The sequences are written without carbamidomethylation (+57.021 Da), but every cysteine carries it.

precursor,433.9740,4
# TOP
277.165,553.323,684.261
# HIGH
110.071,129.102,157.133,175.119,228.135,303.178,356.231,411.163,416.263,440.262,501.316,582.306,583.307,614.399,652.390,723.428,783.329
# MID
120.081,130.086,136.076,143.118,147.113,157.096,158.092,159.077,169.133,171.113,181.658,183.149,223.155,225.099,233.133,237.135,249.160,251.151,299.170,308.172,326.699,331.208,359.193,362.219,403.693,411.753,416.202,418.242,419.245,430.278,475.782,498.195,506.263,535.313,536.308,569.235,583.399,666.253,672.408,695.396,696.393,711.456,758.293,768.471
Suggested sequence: DASHGTDVAGVAVHIGAR - 99%
Mods: none | Monoisotopic mass: 1731.8652 Da | Share of listed intensity explained: 56% | Backbone bonds with an ion: 12 of 17 | Organism: Mycobacterium tuberculosis | Precursor neutral mass: 1731.867 Da | Stretches of unproven order: D1-H4, G5-T6, G16-A17
What each peak is:
  110.071 imm H
  143.118 int. VA-CO
  158.092 y(1)-NH3
  159.077 a(2)
  171.113 int. VA
  175.119 y(1)
  223.155 int. HI-CO
  225.099 int. SH
  228.135 int. VAG
  237.135 int. VH
  251.151 int. HI
  277.165 y(5)^2
  299.170 int. AGVA
  303.178 y(3)
  308.172 int. AVH
  326.699 y(6)^2
  362.219 y(7)^2
  411.163 b(4)
  411.753 y(8)^2
  416.263 y(4)
  440.262 y(9)^2
  475.782 y(10)^2
  553.323 y(5)
  569.235 b(6)
  652.390 y(6)
  666.253 b(7)-H2O
  684.261 b(7)
  723.428 y(7)
  783.329 b(8)
Probable co-eluting peptide: VGPLAVGVR [z=2] - b(2) 157.096, y(3) 331.208, y(4) 430.278, y(5) 501.316, y(6) 614.399, y(7) 711.456, y(8) 768.471

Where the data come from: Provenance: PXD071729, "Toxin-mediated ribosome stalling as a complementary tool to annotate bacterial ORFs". Species sampled: Mycobacterium tuberculosis H37Rv. The digestion used trypsin. What were the spectra measured on? Orbitrap Eclipse.